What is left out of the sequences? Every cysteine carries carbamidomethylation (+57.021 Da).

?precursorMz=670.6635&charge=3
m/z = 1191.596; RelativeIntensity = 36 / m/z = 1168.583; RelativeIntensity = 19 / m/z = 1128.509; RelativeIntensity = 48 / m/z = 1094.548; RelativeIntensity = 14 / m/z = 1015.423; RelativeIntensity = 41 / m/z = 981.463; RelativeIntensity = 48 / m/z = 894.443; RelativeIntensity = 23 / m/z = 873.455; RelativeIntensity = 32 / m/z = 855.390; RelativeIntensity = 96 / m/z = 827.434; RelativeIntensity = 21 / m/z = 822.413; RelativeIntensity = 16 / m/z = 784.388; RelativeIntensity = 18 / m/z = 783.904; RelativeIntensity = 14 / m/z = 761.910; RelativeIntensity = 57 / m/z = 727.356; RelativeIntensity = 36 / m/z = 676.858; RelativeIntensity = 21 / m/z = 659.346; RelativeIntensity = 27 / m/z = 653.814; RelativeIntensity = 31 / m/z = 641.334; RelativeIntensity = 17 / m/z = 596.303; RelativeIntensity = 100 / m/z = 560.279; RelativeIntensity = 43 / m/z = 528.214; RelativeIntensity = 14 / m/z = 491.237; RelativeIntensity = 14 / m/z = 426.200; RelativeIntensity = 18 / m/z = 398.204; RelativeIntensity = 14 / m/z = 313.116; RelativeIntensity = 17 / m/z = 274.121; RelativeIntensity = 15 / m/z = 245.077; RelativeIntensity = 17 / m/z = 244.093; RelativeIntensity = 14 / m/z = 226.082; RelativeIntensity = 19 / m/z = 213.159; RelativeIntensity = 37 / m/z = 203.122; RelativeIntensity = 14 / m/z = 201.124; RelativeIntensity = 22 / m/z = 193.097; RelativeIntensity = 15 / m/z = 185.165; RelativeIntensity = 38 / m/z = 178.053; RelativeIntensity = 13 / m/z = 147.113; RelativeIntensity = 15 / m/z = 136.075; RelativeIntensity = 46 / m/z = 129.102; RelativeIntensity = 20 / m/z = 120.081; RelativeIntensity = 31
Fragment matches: y8 = 894.443; y9 +S = 981.463; y9²⁺ = 491.237; y10 +L = 1094.548; y11 +P = 1191.596; y11²⁺ = 596.303; y12²⁺ +D = 653.814; y13²⁺ +F = 727.356; y14²⁺ +L = 783.904; b2 +EN = 244.093; b2-H2O = 226.082; b3-H2O = 313.116; b4-H2O = 426.200; Imm-F = 120.081
Candidates, best first:
1) ENSLLFDPLSSSSSNKER 90%
Modifications: none | Theoretical neutral mass: 2008.9702 Da | Error: -0.7 ppm | Matched intensity: 36% | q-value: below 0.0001 | Species: Homo sapiens

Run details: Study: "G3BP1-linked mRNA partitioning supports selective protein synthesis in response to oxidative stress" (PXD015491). Sample origin: Homo sapiens. Recorded for this sample: strain: PC-3; material: cells; extract: streptavidin pull-down of APEX-biotinylated proteins; silac mix: light empty-vector APEX control and heavy APEX-G3BP1. The enzyme used for digestion was trypsin. Instrument: Orbitrap Fusion Lumos; fragmentation: HCD.